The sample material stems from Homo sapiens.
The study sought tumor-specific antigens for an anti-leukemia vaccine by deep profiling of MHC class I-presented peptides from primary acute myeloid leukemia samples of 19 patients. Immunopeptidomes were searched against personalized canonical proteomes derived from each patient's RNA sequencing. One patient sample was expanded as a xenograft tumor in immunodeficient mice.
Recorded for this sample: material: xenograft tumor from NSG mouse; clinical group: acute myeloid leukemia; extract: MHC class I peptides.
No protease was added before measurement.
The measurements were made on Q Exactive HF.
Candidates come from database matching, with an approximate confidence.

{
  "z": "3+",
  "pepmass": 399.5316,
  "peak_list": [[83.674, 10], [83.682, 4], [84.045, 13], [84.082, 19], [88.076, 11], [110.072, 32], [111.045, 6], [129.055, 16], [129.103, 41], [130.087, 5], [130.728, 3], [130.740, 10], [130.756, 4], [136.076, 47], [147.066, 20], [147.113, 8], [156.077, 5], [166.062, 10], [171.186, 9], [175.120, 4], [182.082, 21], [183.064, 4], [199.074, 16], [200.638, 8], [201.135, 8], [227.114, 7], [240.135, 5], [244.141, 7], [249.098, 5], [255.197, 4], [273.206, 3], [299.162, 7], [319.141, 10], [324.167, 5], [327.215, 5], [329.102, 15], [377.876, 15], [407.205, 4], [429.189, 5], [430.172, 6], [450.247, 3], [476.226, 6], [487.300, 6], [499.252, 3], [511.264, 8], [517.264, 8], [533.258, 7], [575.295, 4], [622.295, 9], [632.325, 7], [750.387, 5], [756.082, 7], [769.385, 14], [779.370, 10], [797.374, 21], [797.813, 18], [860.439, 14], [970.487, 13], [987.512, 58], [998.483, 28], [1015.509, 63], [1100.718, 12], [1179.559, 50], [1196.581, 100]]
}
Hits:
* SRYSQKQHY [99%]
Chemical formula: C52H77N17O16
Monoisotopic mass: 1195.5734 Da
Precursor mass error: -0.4 ppm
Explained intensity: 51%
Bonds covered: 6 of 8
Organism: Homo sapiens
Measured neutral mass: 1195.573 Da
Stretches of unproven order: S1-R2, S4-Q5
Annotated peaks: y(1) 182.082 | y(2) 319.141 | y(4) 575.295 | b(2) 244.141 | b(3) 407.205 | b(5) 622.295 | b(6) 750.387 | b(8) 1015.509 | y(3)-H2O 429.189 | y(3)-NH3 430.172 | b(2)-NH3 227.114 | b(4)-H2O 476.226 | b(7)-H2O 860.439 | b(8)-NH3 998.483 | b(8)-H2O^2 499.252 | a(8) 987.512 | p 1196.581 | Q-NH3 immonium 84.045 | K-NH3 immonium 84.082 | H immonium 110.072 | Y immonium 136.076